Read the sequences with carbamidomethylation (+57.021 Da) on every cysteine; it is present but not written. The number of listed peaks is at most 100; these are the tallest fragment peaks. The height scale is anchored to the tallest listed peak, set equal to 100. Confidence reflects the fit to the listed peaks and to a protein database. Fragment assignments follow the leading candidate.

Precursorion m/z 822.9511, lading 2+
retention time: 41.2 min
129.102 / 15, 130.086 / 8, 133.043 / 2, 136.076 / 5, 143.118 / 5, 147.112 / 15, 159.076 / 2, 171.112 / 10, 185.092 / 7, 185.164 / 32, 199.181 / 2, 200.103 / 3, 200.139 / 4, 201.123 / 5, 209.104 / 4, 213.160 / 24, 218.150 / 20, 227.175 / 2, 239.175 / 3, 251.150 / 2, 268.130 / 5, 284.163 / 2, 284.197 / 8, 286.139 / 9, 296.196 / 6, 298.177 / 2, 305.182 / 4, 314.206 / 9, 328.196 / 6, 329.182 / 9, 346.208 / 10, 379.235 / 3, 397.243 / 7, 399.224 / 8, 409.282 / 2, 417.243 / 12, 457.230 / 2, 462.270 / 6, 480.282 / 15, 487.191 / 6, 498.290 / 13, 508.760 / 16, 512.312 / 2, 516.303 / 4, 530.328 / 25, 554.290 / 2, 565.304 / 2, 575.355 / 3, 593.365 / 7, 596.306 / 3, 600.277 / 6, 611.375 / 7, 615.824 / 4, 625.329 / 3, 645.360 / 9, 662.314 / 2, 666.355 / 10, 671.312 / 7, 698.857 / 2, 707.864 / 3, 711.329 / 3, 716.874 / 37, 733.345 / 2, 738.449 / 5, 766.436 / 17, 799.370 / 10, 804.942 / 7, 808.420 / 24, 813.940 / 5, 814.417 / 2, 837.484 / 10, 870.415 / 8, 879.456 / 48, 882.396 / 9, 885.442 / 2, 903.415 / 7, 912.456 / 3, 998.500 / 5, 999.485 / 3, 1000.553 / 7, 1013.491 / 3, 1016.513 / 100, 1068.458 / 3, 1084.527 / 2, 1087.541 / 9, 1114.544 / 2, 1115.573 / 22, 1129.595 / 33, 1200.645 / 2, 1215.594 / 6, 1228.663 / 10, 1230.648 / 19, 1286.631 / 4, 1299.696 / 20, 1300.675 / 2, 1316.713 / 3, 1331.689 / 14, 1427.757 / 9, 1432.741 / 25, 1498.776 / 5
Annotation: 129.102 y1-H2O | 130.086 y1-NH3 | 136.076 immonium Y | 147.112 y1 | 185.164 a2 | 200.103 int(AQ) | 200.139 y2-H2O | 201.123 y2-NH3 | 209.104 int(HA) | 213.160 b2 | 218.150 y2 | 251.150 int(IH) | 296.196 b3-H2O | 314.206 b3 | 328.196 y3-H2O | 329.182 y3-NH3 | 346.208 y3 | 397.243 b4-H2O | 417.243 y4 | 487.191 int(HAYD) | 498.290 b5-H2O | 508.760 y9^2 | 516.303 b5 | 530.328 y5 | 565.304 y10^2 | 611.375 b6-H2O | 615.824 y11^2 | 645.360 y6 | 666.355 y12^2 | 707.864 y13-H2O^2 | 716.874 y13^2 | 738.449 a7 | 766.436 b7 | 808.420 y7 | 813.940 precursor-H2O^2 | 837.484 b8 | 879.456 y8 | 998.500 y9-H2O | 999.485 y9-NH3 | 1000.553 b9 | 1016.513 y9 | 1115.573 b10 | 1129.595 y10 | 1228.663 b11 | 1230.648 y11 | 1299.696 b12 | 1331.689 y12 | 1427.757 b13 | 1432.741 y13 | 1498.776 b14
Candidate sequences:
1. LVTTTIHAYDLAQAK (0.99)
Elemental formula: C74H121N19O23
Bonds covered: 13 of 14
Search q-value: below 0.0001
From protein: PHO88 protein (SMACR_08796, A0A8S8ZDN2)

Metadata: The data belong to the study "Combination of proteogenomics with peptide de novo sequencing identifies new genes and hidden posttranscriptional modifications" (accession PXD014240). Sample from Sordaria macrospora. Recorded for this sample: strain: R19027 (wild type); genotype: wild type; genome: PRJNA391581; material: mycelium; time: 7 days; medium: BMM liquid medium; method: trypsin digestion, pH 8. The proteins had been digested by trypsin.